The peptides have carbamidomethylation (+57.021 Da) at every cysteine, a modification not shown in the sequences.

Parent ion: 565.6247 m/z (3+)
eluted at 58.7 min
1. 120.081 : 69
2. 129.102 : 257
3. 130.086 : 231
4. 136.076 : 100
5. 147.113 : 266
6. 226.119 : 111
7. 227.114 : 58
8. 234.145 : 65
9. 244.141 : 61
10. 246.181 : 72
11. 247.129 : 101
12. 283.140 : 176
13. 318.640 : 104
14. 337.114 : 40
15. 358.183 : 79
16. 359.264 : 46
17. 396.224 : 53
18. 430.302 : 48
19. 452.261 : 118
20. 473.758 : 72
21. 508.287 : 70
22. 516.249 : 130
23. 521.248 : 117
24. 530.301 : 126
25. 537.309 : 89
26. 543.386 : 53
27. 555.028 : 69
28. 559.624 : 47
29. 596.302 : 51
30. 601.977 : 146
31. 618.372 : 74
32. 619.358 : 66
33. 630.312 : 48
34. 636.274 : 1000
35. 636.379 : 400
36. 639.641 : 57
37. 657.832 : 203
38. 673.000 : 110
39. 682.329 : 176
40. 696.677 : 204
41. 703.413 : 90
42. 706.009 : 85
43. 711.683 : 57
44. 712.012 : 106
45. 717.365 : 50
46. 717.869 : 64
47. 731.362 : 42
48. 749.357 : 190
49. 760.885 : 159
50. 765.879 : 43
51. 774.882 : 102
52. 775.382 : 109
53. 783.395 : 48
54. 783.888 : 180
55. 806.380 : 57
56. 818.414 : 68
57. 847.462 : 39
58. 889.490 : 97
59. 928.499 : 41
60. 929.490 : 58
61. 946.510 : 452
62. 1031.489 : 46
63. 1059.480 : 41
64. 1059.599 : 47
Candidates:
* SRNYDLGN(-nh3)GVVRFSK - leaning, 70%
Measured neutral mass: 1693.852 Da
Fragment assignments: 120.081: F immonium; 129.102: y(1)-H2O; 130.086: y(1)-NH3; 136.076: Y immonium; 147.113: y(1); 227.114: b(2)-NH3; 234.145: y(2); 244.141: b(2); 318.640: b(5)++; 358.183: b(3); 473.758: y(9)++; 521.248: b(4); 530.301: y(10)++; 537.309: y(4); 559.624: precursor-H2O+++; 618.372: y(5)-H2O; 619.358: y(5)-NH3; 636.274: b(5); 636.379: y(5); 657.832: b(12)++; 717.365: y(13)-H2O++; 717.869: y(13)-H2O++ iso1; 731.362: b(13)++; 749.357: b(6); 765.879: b(14)-H2O++; 774.882: b(14)++; 775.382: b(14)++ iso1; 806.380: b(7); 889.490: y(8); 928.499: y(9)-H2O; 929.490: y(9)-NH3; 946.510: y(9); 1031.489: a(10); 1059.480: b(10); 1059.599: y(10)

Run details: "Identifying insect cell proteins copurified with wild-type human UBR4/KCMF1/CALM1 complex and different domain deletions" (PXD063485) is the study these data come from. This sample is of Trichoplusia ni origin. Experimental condition: strain: High Five cells; material: purified recombinant human UBR4/KCMF1/CALM1 complex with copurified insect proteins; extract: HisTrap affinity and size-exclusion purification. Digestion enzyme: trypsin. Fragmentation: HCD; instrument: Orbitrap Exploris 480.